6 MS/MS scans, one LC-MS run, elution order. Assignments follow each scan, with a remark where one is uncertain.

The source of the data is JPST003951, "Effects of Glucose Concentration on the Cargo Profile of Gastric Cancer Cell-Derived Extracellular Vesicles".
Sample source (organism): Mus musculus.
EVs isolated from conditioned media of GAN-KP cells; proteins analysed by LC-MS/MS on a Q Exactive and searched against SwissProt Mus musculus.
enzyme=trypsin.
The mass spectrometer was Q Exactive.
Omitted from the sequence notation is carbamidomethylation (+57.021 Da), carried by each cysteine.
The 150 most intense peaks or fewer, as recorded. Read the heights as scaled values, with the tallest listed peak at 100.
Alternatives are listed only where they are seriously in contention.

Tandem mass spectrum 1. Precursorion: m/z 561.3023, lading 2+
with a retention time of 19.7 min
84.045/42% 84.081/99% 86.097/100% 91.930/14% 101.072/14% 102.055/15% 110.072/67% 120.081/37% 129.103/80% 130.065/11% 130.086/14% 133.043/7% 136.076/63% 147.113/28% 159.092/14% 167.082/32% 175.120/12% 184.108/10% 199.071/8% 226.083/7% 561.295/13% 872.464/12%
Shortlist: no peptide assigned

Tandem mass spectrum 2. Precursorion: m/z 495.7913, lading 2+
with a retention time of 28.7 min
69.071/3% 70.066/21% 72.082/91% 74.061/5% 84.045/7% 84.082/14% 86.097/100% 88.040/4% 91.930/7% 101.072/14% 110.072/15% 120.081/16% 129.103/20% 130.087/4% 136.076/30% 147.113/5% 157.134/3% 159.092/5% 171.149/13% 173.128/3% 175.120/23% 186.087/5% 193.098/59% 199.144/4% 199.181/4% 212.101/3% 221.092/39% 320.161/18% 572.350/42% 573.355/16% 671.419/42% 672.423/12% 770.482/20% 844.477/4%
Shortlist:
- GYVVGQVLR: 0.98
Bonds covered: 4 of 8
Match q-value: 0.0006
Protein's organism: Mus musculus
Residues whose order the peaks leave open: G1-Y2, G5-L8
Interpreted peaks:
175.120 y1+
572.350 y5+
671.419 y6+
770.482 y7+
221.092 b2+
320.161 b3+
193.098 a2+
171.149 VV-CO internal
186.087 GQ internal
199.144 VV internal
72.082 imm V
84.045 imm Q-NH3
86.097 imm L/I
101.072 imm Q
136.076 imm Y
573.355 y5+ 13C
672.423 y6+ 13C

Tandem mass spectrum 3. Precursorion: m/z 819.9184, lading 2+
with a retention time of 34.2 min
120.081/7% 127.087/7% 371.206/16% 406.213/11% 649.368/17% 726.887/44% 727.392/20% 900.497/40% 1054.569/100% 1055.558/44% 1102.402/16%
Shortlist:
- EGPPGFPGPPGPPGPPGK: 0.60
- anything else: 0.40
Interpreted peaks:
649.368 y7+
900.497 y10+
1054.569 y12+
726.887 y16++
120.081 imm F
727.392 y16++ 13C

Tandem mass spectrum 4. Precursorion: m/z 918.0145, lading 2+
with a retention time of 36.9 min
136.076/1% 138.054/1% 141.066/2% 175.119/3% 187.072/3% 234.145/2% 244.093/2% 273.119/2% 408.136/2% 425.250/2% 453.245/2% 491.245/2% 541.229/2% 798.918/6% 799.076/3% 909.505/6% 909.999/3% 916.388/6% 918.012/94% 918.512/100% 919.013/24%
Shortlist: none found

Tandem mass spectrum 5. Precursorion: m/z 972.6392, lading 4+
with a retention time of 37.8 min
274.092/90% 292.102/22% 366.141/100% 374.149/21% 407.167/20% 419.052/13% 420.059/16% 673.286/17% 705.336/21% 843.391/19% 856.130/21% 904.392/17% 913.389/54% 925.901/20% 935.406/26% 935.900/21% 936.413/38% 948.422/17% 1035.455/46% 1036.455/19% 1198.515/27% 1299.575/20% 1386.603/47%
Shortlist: no confident match

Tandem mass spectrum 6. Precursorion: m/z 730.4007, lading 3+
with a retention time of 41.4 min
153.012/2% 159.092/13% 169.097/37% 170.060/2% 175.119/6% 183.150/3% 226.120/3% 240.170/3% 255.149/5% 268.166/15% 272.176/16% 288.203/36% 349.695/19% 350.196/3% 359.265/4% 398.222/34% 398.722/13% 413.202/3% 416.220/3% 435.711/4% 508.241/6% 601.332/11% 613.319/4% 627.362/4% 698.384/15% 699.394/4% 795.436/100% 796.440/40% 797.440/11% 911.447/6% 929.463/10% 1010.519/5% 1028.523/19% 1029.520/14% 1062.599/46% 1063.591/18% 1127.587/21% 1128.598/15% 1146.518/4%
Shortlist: not identified